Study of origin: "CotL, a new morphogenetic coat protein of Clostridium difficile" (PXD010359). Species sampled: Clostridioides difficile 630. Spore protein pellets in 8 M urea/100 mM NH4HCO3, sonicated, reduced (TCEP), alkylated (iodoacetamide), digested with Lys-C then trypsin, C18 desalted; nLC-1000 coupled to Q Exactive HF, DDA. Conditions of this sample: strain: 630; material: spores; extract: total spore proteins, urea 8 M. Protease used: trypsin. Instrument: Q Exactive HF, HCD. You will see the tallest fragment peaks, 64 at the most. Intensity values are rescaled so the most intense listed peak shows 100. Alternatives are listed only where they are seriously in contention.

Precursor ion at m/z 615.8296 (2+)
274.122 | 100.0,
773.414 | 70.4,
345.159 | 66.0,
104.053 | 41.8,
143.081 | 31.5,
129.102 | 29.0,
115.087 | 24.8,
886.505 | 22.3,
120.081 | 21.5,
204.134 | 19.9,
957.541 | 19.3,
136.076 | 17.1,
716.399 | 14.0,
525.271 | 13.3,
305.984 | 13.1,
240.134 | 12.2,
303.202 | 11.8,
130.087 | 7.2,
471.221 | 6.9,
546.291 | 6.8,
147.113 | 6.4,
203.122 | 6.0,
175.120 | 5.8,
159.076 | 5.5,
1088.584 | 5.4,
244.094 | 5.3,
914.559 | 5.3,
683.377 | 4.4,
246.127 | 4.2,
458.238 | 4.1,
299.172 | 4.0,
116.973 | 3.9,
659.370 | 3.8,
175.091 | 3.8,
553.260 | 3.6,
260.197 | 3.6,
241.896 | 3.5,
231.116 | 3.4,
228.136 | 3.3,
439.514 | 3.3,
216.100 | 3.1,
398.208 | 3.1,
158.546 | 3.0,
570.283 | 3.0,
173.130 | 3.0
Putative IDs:
  [Carbamyl]-VMALGGLNEVGK, probability 0.85
PTMs: carbamylation on the N-terminus
Chemical formula: C52H91N15O17S
Matched intensity: 77%
Source protein: Ribonuclease J (rnj, Q18BF6)
Position in protein: 13-24
Precursor neutral mass: 1229.645 Da
Stretches of unproven order: N8-E9
Ion assignments: 104.05 (imm M), 115.09 (a1), 129.10 (y1-H2O), 130.09 (y1-NH3), 143.08 (b1), 147.11 (y1), 204.13 (y2), 216.10 (int. NE-CO), 228.14 (int. LN), 244.09 (int. NE), 246.13 (a2), 274.12 (b2), 299.17 (int. ALGG), 303.20 (y3), 345.16 (b3), 458.24 (b4), 546.29 (y5), 659.37 (y6), 716.40 (y7), 773.41 (y8), 886.51 (y9), 957.54 (y10), 1088.58 (y11)